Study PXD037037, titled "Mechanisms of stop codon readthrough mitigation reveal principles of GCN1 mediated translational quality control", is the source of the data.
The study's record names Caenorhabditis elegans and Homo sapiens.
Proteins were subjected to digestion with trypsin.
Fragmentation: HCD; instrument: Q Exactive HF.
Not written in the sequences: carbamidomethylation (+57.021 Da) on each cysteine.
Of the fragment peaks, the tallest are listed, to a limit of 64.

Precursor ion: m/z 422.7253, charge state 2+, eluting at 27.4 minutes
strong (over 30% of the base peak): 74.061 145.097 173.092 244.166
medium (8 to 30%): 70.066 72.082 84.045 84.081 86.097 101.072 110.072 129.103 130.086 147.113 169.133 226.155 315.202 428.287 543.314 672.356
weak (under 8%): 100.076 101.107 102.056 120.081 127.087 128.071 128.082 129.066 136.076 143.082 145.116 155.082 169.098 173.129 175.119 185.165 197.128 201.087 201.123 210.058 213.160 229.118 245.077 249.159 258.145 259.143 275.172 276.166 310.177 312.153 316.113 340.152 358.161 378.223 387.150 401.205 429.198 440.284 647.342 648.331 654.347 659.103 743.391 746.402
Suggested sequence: TAEDLAPK
Match probability: 99%
Modified residues: none
Formula: C36H61N9O14
Mass error: +2.7 ppm
Intensity explained: 78%
Backbone bonds with an ion: 7 of 7
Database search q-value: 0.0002
Peak identities:
* 145.097 = a2
* 244.166 = y2
* 173.092 = b2
* 74.061 = a1
* 147.113 = y1
* 86.097 = immonium L/I
* 70.066 = immonium P
* 129.103 = y1-H2O
* 672.356 = y6
* 315.202 = y3
* 226.155 = y2-H2O
* 84.081 = immonium K-NH3
* 84.045 = immonium E-H2O
* 130.086 = y1-NH3
* 428.287 = y4
* 543.314 = y5
* 358.161 = int EDL
* 743.391 = y7
* 102.056 = immonium E
* 245.077 = int ED
* 155.082 = b2-H2O
* 316.113 = int AED
* 340.152 = int EDL-H2O
* 201.087 = int AE
* 654.347 = y6-H2O
* 429.198 = int AEDL
* 229.118 = int DL
* 201.123 = int DL-CO
* 101.107 = immonium K
* 169.098 = int AP